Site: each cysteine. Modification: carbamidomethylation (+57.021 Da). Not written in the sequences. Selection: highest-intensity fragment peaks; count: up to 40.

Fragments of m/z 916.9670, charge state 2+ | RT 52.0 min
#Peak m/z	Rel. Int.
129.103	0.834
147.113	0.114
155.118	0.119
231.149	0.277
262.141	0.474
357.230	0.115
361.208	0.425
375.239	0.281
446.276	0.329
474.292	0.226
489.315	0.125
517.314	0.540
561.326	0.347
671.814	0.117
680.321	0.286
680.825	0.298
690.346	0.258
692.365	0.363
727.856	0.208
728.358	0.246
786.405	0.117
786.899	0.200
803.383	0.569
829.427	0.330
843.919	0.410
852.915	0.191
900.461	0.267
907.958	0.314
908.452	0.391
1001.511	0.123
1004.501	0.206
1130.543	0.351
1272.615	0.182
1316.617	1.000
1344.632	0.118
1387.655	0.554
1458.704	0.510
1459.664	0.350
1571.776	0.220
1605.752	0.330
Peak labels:
| m/z | ion |
|---|---|
| 147.113 | y(1) +K |
| 262.141 | y(2) +D |
| 361.208 | y(3) +V |
| 474.292 | y(4) +L |
| 561.326 | y(5) +S |
| 692.365 | y(6) +M |
| 829.427 | y(7) +H |
| 900.461 | y(8) +A |
| 1001.511 | y(9) +T |
| 1130.543 | y(10) +E |
| 1316.617 | y(12) +GE |
| 1387.655 | y(13) +A |
| 1458.704 | y(14) +A |
| 1605.752 | y(15) +F |
| 803.383 | y(15)(2+) |
| 852.915 | y(16)(2+) +V |
| 375.239 | b(3) +KVF |
| 446.276 | b(4) +A |
| 517.314 | b(5) +A |
| 1004.501 | b(10) |
| 1272.615 | b(12) +HM |
| 680.321 | b(13)(2+) +S |
| 1571.776 | b(15) +LV |
| 786.405 | b(15)(2+) |
| 843.919 | b(16)(2+) +D |
| 129.103 | y(1)-H2O |
| 357.230 | b(3)-H2O |
| 671.814 | b(13)-NH3(2+) |
| 727.856 | b(14)-H2O(2+) |
| 728.358 | b(14)-NH3(2+) |
| 907.958 | precursor-H2O(2+) |
| 908.452 | precursor-NH3(2+) |
| 680.825 | b(13)(2+)+i |
Best match: KVFAAGEETAHMSLVDK
Est. probability: 99%
Alternative assignments: none in contention
PTMs: none
Chemical formula: C80H129N21O26S
Monoisotopic mass: 1831.9138 Da
Precursor mass error: +3.1 ppm
Explained intensity: 89%
Bond coverage: 15 of 16
Protein match: Replication factor C subunit 1 (RFC1, P35251)
Position in protein: 854-870
Organism: Homo sapiens
Precursor neutral mass: 1831.919 Da
Order not shown by the fragments: G6-E7

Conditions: The sample was taken from Homo sapiens. Sample conditions: method: label-free. Digestion of the proteins employed trypsin. Method used for fragmentation: HCD.